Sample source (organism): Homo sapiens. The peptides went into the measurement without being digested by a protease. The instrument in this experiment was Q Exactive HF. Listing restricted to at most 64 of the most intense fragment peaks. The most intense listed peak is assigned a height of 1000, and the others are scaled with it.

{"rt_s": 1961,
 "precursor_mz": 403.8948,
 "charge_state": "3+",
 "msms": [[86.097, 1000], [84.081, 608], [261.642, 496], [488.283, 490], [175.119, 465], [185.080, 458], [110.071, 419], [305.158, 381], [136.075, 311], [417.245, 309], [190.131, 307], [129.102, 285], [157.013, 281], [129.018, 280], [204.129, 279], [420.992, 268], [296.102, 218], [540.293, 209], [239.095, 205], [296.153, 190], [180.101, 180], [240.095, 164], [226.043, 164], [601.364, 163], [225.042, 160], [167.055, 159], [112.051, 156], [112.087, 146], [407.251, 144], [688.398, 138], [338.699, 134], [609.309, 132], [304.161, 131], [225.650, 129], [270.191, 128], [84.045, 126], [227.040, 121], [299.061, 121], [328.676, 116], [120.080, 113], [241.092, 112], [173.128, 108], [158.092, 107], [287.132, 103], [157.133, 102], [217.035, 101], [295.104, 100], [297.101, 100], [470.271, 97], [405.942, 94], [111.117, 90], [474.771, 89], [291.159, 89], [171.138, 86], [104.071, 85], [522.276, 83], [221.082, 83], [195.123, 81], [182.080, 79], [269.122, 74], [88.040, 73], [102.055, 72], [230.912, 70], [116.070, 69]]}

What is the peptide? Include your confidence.
RLHDSLAIER [0.99]

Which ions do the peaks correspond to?
175.119 y1; 304.161 y2; 417.245 y3; 488.283 y4; 601.364 y5; 688.398 y6; 270.191 b2; 407.251 b3; 204.129 b3 2+; 522.276 b4; 261.642 b4 2+; 609.309 b5; 305.158 b5 2+; 158.092 y1-NH3; 287.132 y2-NH3; 470.271 y4-H2O; 195.123 b3-H2O 2+; 296.153 b5-H2O 2+; 84.045 immonium E-H2O; 86.097 immonium L/I; 88.040 immonium D; 102.055 immonium E; 110.071 immonium H; 112.087 immonium R-NH3

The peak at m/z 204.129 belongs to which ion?
m/z 204.129 is labelled b3 2+, which refers to the first 3 residues (RLH), charge 2+.

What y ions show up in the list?
y1, y2, y3, y4, y5 and y6.

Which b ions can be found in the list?
b2, b3, b4 and b5.